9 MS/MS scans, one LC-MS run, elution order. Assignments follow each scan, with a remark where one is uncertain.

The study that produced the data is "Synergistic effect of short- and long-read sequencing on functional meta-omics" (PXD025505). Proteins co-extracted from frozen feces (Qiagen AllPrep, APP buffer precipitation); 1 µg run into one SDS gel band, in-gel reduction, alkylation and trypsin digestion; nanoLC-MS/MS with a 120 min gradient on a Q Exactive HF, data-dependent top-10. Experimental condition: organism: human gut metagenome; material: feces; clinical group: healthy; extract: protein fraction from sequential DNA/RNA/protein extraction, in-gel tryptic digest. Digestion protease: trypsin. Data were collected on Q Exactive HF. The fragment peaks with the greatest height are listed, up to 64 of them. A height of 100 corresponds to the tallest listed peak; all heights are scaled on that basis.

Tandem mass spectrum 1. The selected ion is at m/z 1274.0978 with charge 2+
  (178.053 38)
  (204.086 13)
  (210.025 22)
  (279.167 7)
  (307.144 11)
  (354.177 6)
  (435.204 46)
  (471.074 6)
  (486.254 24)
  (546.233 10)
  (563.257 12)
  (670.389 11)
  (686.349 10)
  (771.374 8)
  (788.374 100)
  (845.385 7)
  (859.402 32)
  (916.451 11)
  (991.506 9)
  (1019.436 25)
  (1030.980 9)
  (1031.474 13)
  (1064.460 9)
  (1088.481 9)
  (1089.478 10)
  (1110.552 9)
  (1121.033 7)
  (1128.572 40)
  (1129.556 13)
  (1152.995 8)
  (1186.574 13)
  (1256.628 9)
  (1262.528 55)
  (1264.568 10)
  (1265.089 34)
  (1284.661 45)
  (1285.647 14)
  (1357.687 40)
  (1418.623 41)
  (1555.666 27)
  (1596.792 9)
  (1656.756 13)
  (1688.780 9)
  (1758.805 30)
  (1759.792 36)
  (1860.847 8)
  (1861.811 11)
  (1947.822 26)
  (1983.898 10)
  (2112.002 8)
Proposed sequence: KIEDISGFTHGVGWC(+57.02)APQQGAC(+57.02)K selected as M+1
Estimated probability: 99%
Fragment annotation:
  (178.053 38) = unassigned
  (204.086 13) = unassigned
  (210.025 22) = unassigned
  (279.167 7) = unassigned
  (307.144 11) = y2
  (354.177 6) = internal-PQQ
  (435.204 46) = y4
  (471.074 6) = unassigned
  (486.254 24) = b4
  (546.233 10) = y5-NH3
  (563.257 12) = y5
  (670.389 11) = unassigned
  (686.349 10) = unassigned
  (771.374 8) = unassigned
  (788.374 100) = y7
  (845.385 7) = unassigned
  (859.402 32) = y8
  (916.451 11) = unassigned
  (991.506 9) = b9
  (1019.436 25) = y9
  (1030.980 9) = y19++
  (1031.474 13) = y19++ isotope
  (1064.460 9) = unassigned
  (1088.481 9) = y20++
  (1089.478 10) = unassigned
  (1110.552 9) = b10-H2O
  (1121.033 7) = unassigned
  (1128.572 40) = b10
  (1129.556 13) = unassigned
  (1152.995 8) = y21++
  (1186.574 13) = unassigned
  (1256.628 9) = unassigned
  (1262.528 55) = y11
  (1264.568 10) = unassigned
  (1265.089 34) = precursor-NH3++
  (1284.661 45) = b12
  (1285.647 14) = unassigned
  (1357.687 40) = unassigned
  (1418.623 41) = y13
  (1555.666 27) = y14
  (1596.792 9) = unassigned
  (1656.756 13) = y15
  (1688.780 9) = unassigned
  (1758.805 30) = b16
  (1759.792 36) = unassigned
  (1860.847 8) = y17
  (1861.811 11) = unassigned
  (1947.822 26) = y18
  (1983.898 10) = unassigned
  (2112.002 8) = b19

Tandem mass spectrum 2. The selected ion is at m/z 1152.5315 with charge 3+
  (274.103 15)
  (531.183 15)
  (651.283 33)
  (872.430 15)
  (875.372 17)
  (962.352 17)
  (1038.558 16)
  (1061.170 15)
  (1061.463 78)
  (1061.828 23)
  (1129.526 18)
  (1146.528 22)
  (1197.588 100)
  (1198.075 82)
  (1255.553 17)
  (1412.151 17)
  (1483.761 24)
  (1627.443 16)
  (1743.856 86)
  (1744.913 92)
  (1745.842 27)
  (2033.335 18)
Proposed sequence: TGDPNM(+15.99)GDSAVPTHWEPYTTENSGYLEITKK selected as M+1
Estimated probability: 60%
Fragment annotation:
  (274.103 15) = b3
  (531.183 15) = internal-PNM(+15.99)GD
  (651.283 33) = internal-PTHWE
  (872.430 15) = y15++
  (875.372 17) = unassigned
  (962.352 17) = b10
  (1038.558 16) = unassigned
  (1061.170 15) = unassigned
  (1061.463 78) = unassigned
  (1061.828 23) = unassigned
  (1129.526 18) = unassigned
  (1146.528 22) = precursor-NH3+++
  (1197.588 100) = y20++
  (1198.075 82) = unassigned
  (1255.553 17) = unassigned
  (1412.151 17) = y25++
  (1483.761 24) = y13
  (1627.443 16) = unassigned
  (1743.856 86) = y15
  (1744.913 92) = unassigned
  (1745.842 27) = unassigned
  (2033.335 18) = unassigned

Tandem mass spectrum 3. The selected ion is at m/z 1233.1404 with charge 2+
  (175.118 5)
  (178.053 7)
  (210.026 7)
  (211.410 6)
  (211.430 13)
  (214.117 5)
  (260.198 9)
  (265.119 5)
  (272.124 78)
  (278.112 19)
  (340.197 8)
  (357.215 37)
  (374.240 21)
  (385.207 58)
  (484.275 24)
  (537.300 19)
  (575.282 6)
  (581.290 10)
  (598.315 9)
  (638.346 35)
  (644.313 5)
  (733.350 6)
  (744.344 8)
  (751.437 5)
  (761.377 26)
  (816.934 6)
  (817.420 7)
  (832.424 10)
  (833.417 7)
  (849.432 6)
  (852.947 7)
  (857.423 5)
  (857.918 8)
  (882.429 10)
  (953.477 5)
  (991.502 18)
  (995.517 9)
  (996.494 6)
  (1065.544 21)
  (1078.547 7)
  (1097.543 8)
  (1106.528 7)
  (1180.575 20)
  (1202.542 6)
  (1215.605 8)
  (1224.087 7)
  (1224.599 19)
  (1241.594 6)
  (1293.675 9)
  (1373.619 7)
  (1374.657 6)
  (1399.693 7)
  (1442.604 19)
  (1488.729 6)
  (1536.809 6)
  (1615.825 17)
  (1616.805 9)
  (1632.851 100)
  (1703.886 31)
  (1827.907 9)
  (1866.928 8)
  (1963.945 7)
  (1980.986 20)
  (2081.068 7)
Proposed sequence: AAEIVNYAPNKLDANEITYNIK selected as M+1
Estimated probability: 99%
Fragment annotation:
  (175.118 5) = unassigned
  (178.053 7) = unassigned
  (210.026 7) = unassigned
  (211.410 6) = unassigned
  (211.430 13) = unassigned
  (214.117 5) = internal-VN
  (260.198 9) = y2
  (265.119 5) = internal-TY
  (272.124 78) = b3
  (278.112 19) = internal-NY
  (340.197 8) = internal-PNK
  (357.215 37) = y3-NH3
  (374.240 21) = y3
  (385.207 58) = b4
  (484.275 24) = b5
  (537.300 19) = y4
  (575.282 6) = unassigned
  (581.290 10) = b6-NH3
  (598.315 9) = b6
  (638.346 35) = y5
  (644.313 5) = unassigned
  (733.350 6) = unassigned
  (744.344 8) = b7-NH3
  (751.437 5) = y6
  (761.377 26) = b7
  (816.934 6) = y14++
  (817.420 7) = unassigned
  (832.424 10) = b8
  (833.417 7) = unassigned
  (849.432 6) = unassigned
  (852.947 7) = unassigned
  (857.423 5) = b16++
  (857.918 8) = b16++ isotope
  (882.429 10) = unassigned
  (953.477 5) = unassigned
  (991.502 18) = unassigned
  (995.517 9) = unassigned
  (996.494 6) = unassigned
  (1065.544 21) = y9
  (1078.547 7) = unassigned
  (1097.543 8) = unassigned
  (1106.528 7) = unassigned
  (1180.575 20) = y10
  (1202.542 6) = unassigned
  (1215.605 8) = unassigned
  (1224.087 7) = unassigned
  (1224.599 19) = unassigned
  (1241.594 6) = unassigned
  (1293.675 9) = y11
  (1373.619 7) = unassigned
  (1374.657 6) = unassigned
  (1399.693 7) = unassigned
  (1442.604 19) = unassigned
  (1488.729 6) = unassigned
  (1536.809 6) = unassigned
  (1615.825 17) = y14-NH3
  (1616.805 9) = unassigned
  (1632.851 100) = y14
  (1703.886 31) = y15
  (1827.907 9) = unassigned
  (1866.928 8) = y16
  (1963.945 7) = y17-NH3
  (1980.986 20) = y17
  (2081.068 7) = unassigned

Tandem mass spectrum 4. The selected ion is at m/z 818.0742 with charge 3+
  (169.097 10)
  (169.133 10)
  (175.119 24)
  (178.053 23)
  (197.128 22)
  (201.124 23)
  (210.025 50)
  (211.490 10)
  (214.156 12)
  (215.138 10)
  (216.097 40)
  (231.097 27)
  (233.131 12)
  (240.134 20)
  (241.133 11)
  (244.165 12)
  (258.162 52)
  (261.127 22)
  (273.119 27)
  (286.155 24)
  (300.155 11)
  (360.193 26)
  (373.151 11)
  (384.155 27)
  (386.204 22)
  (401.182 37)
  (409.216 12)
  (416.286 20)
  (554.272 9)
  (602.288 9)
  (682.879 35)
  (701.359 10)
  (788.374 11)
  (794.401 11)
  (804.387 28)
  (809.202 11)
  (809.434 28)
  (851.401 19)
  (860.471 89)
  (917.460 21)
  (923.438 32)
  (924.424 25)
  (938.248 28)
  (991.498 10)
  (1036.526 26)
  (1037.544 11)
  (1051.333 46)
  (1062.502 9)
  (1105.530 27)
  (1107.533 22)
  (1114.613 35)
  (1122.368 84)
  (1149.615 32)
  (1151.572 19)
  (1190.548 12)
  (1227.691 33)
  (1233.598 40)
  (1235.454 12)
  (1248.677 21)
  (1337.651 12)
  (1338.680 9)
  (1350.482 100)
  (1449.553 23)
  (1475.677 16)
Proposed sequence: M(+15.99)LVANGVTSVTEGANMPTTLEATK selected as M+1
Estimated probability: 90%
Fragment annotation:
  (169.097 10) = unassigned
  (169.133 10) = unassigned
  (175.119 24) = unassigned
  (178.053 23) = unassigned
  (197.128 22) = b2-CH4SO
  (201.124 23) = unassigned
  (210.025 50) = unassigned
  (211.490 10) = unassigned
  (214.156 12) = unassigned
  (215.138 10) = unassigned
  (216.097 40) = unassigned
  (231.097 27) = unassigned
  (233.131 12) = a2
  (240.134 20) = unassigned
  (241.133 11) = unassigned
  (244.165 12) = unassigned
  (258.162 52) = unassigned
  (261.127 22) = b2
  (273.119 27) = unassigned
  (286.155 24) = unassigned
  (300.155 11) = unassigned
  (360.193 26) = b3
  (373.151 11) = unassigned
  (384.155 27) = unassigned
  (386.204 22) = unassigned
  (401.182 37) = unassigned
  (409.216 12) = unassigned
  (416.286 20) = unassigned
  (554.272 9) = unassigned
  (602.288 9) = b6
  (682.879 35) = unassigned
  (701.359 10) = b7
  (788.374 11) = unassigned
  (794.401 11) = unassigned
  (804.387 28) = unassigned
  (809.202 11) = unassigned
  (809.434 28) = unassigned
  (851.401 19) = unassigned
  (860.471 89) = y8
  (917.460 21) = unassigned
  (923.438 32) = unassigned
  (924.424 25) = unassigned
  (938.248 28) = unassigned
  (991.498 10) = y9
  (1036.526 26) = unassigned
  (1037.544 11) = unassigned
  (1051.333 46) = unassigned
  (1062.502 9) = unassigned
  (1105.530 27) = y10
  (1107.533 22) = unassigned
  (1114.613 35) = unassigned
  (1122.368 84) = unassigned
  (1149.615 32) = unassigned
  (1151.572 19) = unassigned
  (1190.548 12) = unassigned
  (1227.691 33) = unassigned
  (1233.598 40) = y12
  (1235.454 12) = unassigned
  (1248.677 21) = unassigned
  (1337.651 12) = unassigned
  (1338.680 9) = unassigned
  (1350.482 100) = unassigned
  (1449.553 23) = unassigned
  (1475.677 16) = unassigned

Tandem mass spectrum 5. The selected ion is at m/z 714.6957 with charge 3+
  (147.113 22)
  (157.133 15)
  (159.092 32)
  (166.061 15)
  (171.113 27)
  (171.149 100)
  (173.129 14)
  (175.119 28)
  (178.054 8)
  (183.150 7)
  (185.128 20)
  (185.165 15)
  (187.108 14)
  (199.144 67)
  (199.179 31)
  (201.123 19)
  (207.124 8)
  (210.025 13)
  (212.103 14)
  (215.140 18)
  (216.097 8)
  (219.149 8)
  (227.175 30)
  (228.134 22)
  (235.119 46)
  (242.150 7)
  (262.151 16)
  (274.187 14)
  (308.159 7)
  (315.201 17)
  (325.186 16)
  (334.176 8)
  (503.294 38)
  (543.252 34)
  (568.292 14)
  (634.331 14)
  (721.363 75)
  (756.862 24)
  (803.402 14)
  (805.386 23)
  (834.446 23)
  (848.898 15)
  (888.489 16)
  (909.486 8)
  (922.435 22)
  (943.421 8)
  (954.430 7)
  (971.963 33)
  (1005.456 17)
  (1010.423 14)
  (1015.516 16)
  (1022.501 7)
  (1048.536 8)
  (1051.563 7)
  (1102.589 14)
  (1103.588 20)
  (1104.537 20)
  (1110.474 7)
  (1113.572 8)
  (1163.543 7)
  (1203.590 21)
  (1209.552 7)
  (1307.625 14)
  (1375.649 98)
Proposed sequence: VVVFSPHPDDDVISMGGTLR selected as M+1
Estimated probability: 50%
Runners-up: VVVFSPHPDDDVISMGGTIR selected as M+1, probability 50%
Mass alone cannot separate the I and L versions.
Fragment annotation, assuming the first:
  (147.113 22) = unassigned
  (157.133 15) = unassigned
  (159.092 32) = unassigned
  (166.061 15) = unassigned
  (171.113 27) = unassigned
  (171.149 100) = a2
  (173.129 14) = internal-IS-CO
  (175.119 28) = y1
  (178.054 8) = unassigned
  (183.150 7) = unassigned
  (185.128 20) = unassigned
  (185.165 15) = unassigned
  (187.108 14) = unassigned
  (199.144 67) = b2
  (199.179 31) = unassigned
  (201.123 19) = internal-IS
  (207.124 8) = internal-PH-CO
  (210.025 13) = unassigned
  (212.103 14) = unassigned
  (215.140 18) = internal-TL
  (216.097 8) = internal-GGT
  (219.149 8) = unassigned
  (227.175 30) = unassigned
  (228.134 22) = unassigned
  (235.119 46) = internal-PH
  (242.150 7) = unassigned
  (262.151 16) = unassigned
  (274.187 14) = unassigned
  (308.159 7) = unassigned
  (315.201 17) = unassigned
  (325.186 16) = unassigned
  (334.176 8) = internal-VFS
  (503.294 38) = y5
  (543.252 34) = unassigned
  (568.292 14) = unassigned
  (634.331 14) = y6
  (721.363 75) = y7
  (756.862 24) = y14++
  (803.402 14) = unassigned
  (805.386 23) = y15++
  (834.446 23) = y8
  (848.898 15) = y16++
  (888.489 16) = unassigned
  (909.486 8) = unassigned
  (922.435 22) = y17++
  (943.421 8) = unassigned
  (954.430 7) = unassigned
  (971.963 33) = y18++
  (1005.456 17) = unassigned
  (1010.423 14) = unassigned
  (1015.516 16) = unassigned
  (1022.501 7) = unassigned
  (1048.536 8) = y10
  (1051.563 7) = unassigned
  (1102.589 14) = unassigned
  (1103.588 20) = unassigned
  (1104.537 20) = unassigned
  (1110.474 7) = unassigned
  (1113.572 8) = unassigned
  (1163.543 7) = unassigned
  (1203.590 21) = unassigned
  (1209.552 7) = unassigned
  (1307.625 14) = b12
  (1375.649 98) = y13

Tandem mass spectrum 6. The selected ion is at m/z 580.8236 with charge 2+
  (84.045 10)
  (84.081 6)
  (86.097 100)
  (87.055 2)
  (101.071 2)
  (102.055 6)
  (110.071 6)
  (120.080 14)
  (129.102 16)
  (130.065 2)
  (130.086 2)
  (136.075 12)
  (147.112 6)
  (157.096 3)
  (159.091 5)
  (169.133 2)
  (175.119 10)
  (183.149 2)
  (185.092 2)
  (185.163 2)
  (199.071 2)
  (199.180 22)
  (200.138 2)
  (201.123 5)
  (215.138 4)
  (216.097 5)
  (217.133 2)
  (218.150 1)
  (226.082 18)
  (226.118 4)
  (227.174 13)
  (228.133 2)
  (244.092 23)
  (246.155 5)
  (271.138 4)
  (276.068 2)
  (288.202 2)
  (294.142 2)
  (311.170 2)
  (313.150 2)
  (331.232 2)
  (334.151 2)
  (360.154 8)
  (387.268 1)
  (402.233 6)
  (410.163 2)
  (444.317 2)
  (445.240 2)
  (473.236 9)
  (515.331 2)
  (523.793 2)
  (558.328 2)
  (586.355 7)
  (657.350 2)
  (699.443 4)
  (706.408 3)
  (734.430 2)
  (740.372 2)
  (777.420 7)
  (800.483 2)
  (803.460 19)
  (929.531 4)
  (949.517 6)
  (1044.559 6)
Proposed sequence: ENIPFDLLAK selected as M+1
Estimated probability: 99%
Fragment annotation:
  (84.045 10) = immonium E-H2O
  (84.081 6) = immonium K-NH3
  (86.097 100) = immonium L/I
  (87.055 2) = immonium N
  (101.071 2) = unassigned
  (102.055 6) = a1
  (110.071 6) = unassigned
  (120.080 14) = immonium F
  (129.102 16) = y1-H2O
  (130.065 2) = unassigned
  (130.086 2) = y1-NH3
  (136.075 12) = unassigned
  (147.112 6) = y1
  (157.096 3) = unassigned
  (159.091 5) = unassigned
  (169.133 2) = unassigned
  (175.119 10) = unassigned
  (183.149 2) = unassigned
  (185.092 2) = unassigned
  (185.163 2) = unassigned
  (199.071 2) = unassigned
  (199.180 22) = internal-LL-CO
  (200.138 2) = y2-H2O
  (201.123 5) = y2-NH3
  (215.138 4) = unassigned
  (216.097 5) = a2
  (217.133 2) = unassigned
  (218.150 1) = y2
  (226.082 18) = b2-H2O
  (226.118 4) = unassigned
  (227.174 13) = internal-LL
  (228.133 2) = internal-NI
  (244.092 23) = b2
  (246.155 5) = unassigned
  (271.138 4) = unassigned
  (276.068 2) = unassigned
  (288.202 2) = unassigned
  (294.142 2) = unassigned
  (311.170 2) = unassigned
  (313.150 2) = unassigned
  (331.232 2) = y3
  (334.151 2) = unassigned
  (360.154 8) = internal-PFD
  (387.268 1) = unassigned
  (402.233 6) = y7++
  (410.163 2) = unassigned
  (444.317 2) = y4
  (445.240 2) = unassigned
  (473.236 9) = internal-IPFD
  (515.331 2) = unassigned
  (523.793 2) = unassigned
  (558.328 2) = unassigned
  (586.355 7) = unassigned
  (657.350 2) = unassigned
  (699.443 4) = unassigned
  (706.408 3) = y6
  (734.430 2) = unassigned
  (740.372 2) = unassigned
  (777.420 7) = unassigned
  (800.483 2) = unassigned
  (803.460 19) = y7
  (929.531 4) = unassigned
  (949.517 6) = unassigned
  (1044.559 6) = unassigned

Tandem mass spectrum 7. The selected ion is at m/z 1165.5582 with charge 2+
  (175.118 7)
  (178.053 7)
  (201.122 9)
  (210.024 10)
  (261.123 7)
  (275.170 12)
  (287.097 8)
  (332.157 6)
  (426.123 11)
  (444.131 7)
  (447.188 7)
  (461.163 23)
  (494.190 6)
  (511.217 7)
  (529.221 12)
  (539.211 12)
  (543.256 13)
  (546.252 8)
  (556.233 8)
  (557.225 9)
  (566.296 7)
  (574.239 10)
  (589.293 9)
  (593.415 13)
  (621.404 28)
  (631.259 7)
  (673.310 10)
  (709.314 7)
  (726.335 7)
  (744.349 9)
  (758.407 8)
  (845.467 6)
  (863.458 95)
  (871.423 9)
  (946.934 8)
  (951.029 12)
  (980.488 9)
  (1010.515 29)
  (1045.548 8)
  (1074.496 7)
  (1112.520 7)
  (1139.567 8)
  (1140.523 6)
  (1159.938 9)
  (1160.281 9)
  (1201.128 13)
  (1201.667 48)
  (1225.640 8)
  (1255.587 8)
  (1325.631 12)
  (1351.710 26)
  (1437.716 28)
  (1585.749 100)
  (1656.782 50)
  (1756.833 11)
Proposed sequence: SSGNDIVAPYADEFPGSTFVAGK selected as M+1
Estimated probability: 90%
Fragment annotation:
  (175.118 7) = unassigned
  (178.053 7) = unassigned
  (201.122 9) = unassigned
  (210.024 10) = unassigned
  (261.123 7) = internal-PY
  (275.170 12) = y3
  (287.097 8) = internal-GND
  (332.157 6) = internal-APY
  (426.123 11) = unassigned
  (444.131 7) = b5-NH3
  (447.188 7) = internal-PYAD
  (461.163 23) = b5
  (494.190 6) = unassigned
  (511.217 7) = unassigned
  (529.221 12) = unassigned
  (539.211 12) = unassigned
  (543.256 13) = unassigned
  (546.252 8) = a6
  (556.233 8) = b6-H2O
  (557.225 9) = unassigned
  (566.296 7) = unassigned
  (574.239 10) = b6
  (589.293 9) = internal-PGSTFV
  (593.415 13) = unassigned
  (621.404 28) = unassigned
  (631.259 7) = unassigned
  (673.310 10) = b7
  (709.314 7) = unassigned
  (726.335 7) = b8-H2O
  (744.349 9) = b8
  (758.407 8) = unassigned
  (845.467 6) = unassigned
  (863.458 95) = y9
  (871.423 9) = unassigned
  (946.934 8) = unassigned
  (951.029 12) = unassigned
  (980.488 9) = unassigned
  (1010.515 29) = unassigned
  (1045.548 8) = unassigned
  (1074.496 7) = unassigned
  (1112.520 7) = y22-H2O++
  (1139.567 8) = y11
  (1140.523 6) = unassigned
  (1159.938 9) = unassigned
  (1160.281 9) = unassigned
  (1201.128 13) = unassigned
  (1201.667 48) = unassigned
  (1225.640 8) = unassigned
  (1255.587 8) = unassigned
  (1325.631 12) = y13
  (1351.710 26) = unassigned
  (1437.716 28) = unassigned
  (1585.749 100) = y15
  (1656.782 50) = y16
  (1756.833 11) = unassigned

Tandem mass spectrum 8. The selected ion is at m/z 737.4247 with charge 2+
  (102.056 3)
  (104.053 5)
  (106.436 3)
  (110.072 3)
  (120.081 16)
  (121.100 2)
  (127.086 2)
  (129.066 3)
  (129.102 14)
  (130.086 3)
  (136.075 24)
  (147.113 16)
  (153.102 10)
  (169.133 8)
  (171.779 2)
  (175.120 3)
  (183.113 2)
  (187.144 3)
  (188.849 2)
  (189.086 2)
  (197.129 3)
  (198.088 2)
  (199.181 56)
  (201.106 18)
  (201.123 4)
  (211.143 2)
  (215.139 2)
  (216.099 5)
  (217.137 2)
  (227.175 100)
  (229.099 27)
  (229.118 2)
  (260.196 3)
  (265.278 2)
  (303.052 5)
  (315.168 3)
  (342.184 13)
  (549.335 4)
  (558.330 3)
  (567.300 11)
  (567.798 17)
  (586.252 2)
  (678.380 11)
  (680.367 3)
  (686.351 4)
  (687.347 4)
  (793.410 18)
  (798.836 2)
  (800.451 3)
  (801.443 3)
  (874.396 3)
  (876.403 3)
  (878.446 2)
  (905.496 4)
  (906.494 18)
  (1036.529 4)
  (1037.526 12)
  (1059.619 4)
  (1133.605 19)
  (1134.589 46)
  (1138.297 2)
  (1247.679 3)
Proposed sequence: ILIPMIN(+0.98)EAAFIK
Estimated probability: 99%
Fragment annotation:
  (102.056 3) = immonium E
  (104.053 5) = immonium M
  (106.436 3) = unassigned
  (110.072 3) = unassigned
  (120.081 16) = immonium F
  (121.100 2) = unassigned
  (127.086 2) = unassigned
  (129.066 3) = unassigned
  (129.102 14) = y1-H2O
  (130.086 3) = y1-NH3
  (136.075 24) = unassigned
  (147.113 16) = y1
  (153.102 10) = unassigned
  (169.133 8) = unassigned
  (171.779 2) = unassigned
  (175.120 3) = unassigned
  (183.113 2) = unassigned
  (187.144 3) = unassigned
  (188.849 2) = unassigned
  (189.086 2) = unassigned
  (197.129 3) = unassigned
  (198.088 2) = unassigned
  (199.181 56) = a2
  (201.106 18) = internal-PM-CO
  (201.123 4) = internal-IN(+0.98)-CO
  (211.143 2) = internal-IP
  (215.139 2) = unassigned
  (216.099 5) = unassigned
  (217.137 2) = unassigned
  (227.175 100) = b2
  (229.099 27) = internal-PM
  (229.118 2) = internal-IN(+0.98)
  (260.196 3) = y2
  (265.278 2) = unassigned
  (303.052 5) = unassigned
  (315.168 3) = unassigned
  (342.184 13) = internal-IPM
  (549.335 4) = y5
  (558.330 3) = unassigned
  (567.300 11) = unassigned
  (567.798 17) = y10++
  (586.252 2) = internal-PMIN(+0.98)E
  (678.380 11) = y6
  (680.367 3) = unassigned
  (686.351 4) = unassigned
  (687.347 4) = unassigned
  (793.410 18) = y7
  (798.836 2) = unassigned
  (800.451 3) = unassigned
  (801.443 3) = unassigned
  (874.396 3) = unassigned
  (876.403 3) = unassigned
  (878.446 2) = unassigned
  (905.496 4) = unassigned
  (906.494 18) = y8
  (1036.529 4) = unassigned
  (1037.526 12) = y9
  (1059.619 4) = unassigned
  (1133.605 19) = unassigned
  (1134.589 46) = y10
  (1138.297 2) = unassigned
  (1247.679 3) = y11

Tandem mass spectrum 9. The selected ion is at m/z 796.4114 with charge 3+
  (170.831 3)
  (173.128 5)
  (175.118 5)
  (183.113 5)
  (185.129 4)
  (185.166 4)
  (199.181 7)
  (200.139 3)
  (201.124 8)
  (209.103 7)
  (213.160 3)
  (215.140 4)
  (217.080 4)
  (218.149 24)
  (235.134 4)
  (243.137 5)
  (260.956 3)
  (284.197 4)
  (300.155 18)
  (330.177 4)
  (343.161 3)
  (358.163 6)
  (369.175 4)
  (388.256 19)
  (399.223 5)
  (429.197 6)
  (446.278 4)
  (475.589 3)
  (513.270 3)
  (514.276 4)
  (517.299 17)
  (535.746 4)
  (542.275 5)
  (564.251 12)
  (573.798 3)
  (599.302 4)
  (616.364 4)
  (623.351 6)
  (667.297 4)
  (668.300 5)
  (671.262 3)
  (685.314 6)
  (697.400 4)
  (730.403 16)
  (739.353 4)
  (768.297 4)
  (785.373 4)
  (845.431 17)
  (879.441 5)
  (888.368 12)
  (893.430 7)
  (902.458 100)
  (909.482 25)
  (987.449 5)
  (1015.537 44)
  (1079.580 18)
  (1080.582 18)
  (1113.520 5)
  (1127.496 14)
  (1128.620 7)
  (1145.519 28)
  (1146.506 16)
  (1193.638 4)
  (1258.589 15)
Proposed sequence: LADELGC(+57.02)EVTGLLLGDNVEGIAK selected as M+1
Estimated probability: 99%
Fragment annotation:
  (170.831 3) = unassigned
  (173.128 5) = unassigned
  (175.118 5) = unassigned
  (183.113 5) = unassigned
  (185.129 4) = b2
  (185.166 4) = unassigned
  (199.181 7) = unassigned
  (200.139 3) = y2-H2O
  (201.124 8) = y2-NH3
  (209.103 7) = unassigned
  (213.160 3) = unassigned
  (215.140 4) = unassigned
  (217.080 4) = unassigned
  (218.149 24) = y2
  (235.134 4) = unassigned
  (243.137 5) = unassigned
  (260.956 3) = unassigned
  (284.197 4) = internal-GLL
  (300.155 18) = b3
  (330.177 4) = unassigned
  (343.161 3) = internal-NVE
  (358.163 6) = unassigned
  (369.175 4) = unassigned
  (388.256 19) = y4
  (399.223 5) = internal-LLGD
  (429.197 6) = b4
  (446.278 4) = unassigned
  (475.589 3) = unassigned
  (513.270 3) = unassigned
  (514.276 4) = unassigned
  (517.299 17) = y5
  (535.746 4) = unassigned
  (542.275 5) = b5
  (564.251 12) = unassigned
  (573.798 3) = unassigned
  (599.302 4) = b6
  (616.364 4) = y6
  (623.351 6) = unassigned
  (667.297 4) = unassigned
  (668.300 5) = unassigned
  (671.262 3) = unassigned
  (685.314 6) = unassigned
  (697.400 4) = unassigned
  (730.403 16) = y7
  (739.353 4) = unassigned
  (768.297 4) = unassigned
  (785.373 4) = unassigned
  (845.431 17) = y8
  (879.441 5) = unassigned
  (888.368 12) = b8
  (893.430 7) = unassigned
  (902.458 100) = y9
  (909.482 25) = unassigned
  (987.449 5) = b9
  (1015.537 44) = y10
  (1079.580 18) = unassigned
  (1080.582 18) = unassigned
  (1113.520 5) = unassigned
  (1127.496 14) = b11-H2O
  (1128.620 7) = y11
  (1145.519 28) = b11
  (1146.506 16) = unassigned
  (1193.638 4) = unassigned
  (1258.589 15) = b12